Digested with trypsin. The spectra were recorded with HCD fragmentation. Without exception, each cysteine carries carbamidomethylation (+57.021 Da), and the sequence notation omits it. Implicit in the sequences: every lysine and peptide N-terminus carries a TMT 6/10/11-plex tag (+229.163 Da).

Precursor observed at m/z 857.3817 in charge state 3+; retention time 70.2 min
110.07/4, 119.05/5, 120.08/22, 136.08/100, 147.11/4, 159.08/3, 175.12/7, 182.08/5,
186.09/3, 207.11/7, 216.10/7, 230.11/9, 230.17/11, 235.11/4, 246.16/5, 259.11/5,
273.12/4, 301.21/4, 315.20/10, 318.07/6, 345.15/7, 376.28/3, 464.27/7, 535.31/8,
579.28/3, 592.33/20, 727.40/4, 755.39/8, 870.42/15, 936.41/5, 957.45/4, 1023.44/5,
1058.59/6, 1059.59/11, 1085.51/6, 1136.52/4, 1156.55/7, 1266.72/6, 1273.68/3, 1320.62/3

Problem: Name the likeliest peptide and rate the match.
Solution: AYAGYDSQAYSQNYSNAAAYY, probability 0.99

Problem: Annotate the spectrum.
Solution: 136.08 = imm. Y, 182.08 = y1+, 186.09 = NA internal, 207.11 = YA-CO internal, 216.10 = SQ internal, 230.17 = intact tag, 235.11 = YA internal, 273.12 = SNA internal, 301.21 = b1+, 345.15 = y2+, 464.27 = b2+, 535.31 = b3+, 592.33 = b4+, 727.40 = a5+, 755.39 = b5+, 870.42 = b6+, 957.45 = b7+, 1085.51 = b8+, 1156.55 = b9+

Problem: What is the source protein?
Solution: RH13835p (Dmel\CG5746, Q8IGI0), residues 460 to 480 (other genes whose proteins hold it: 1).

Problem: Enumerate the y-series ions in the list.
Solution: y1 and y2.

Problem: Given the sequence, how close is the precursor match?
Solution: That is an error of -0.1 ppm, since the calculated m/z is 857.3818.

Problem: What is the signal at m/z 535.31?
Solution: That's b3+ at m/z 535.31, in other words the first 3 residues (AYA), charge 1+.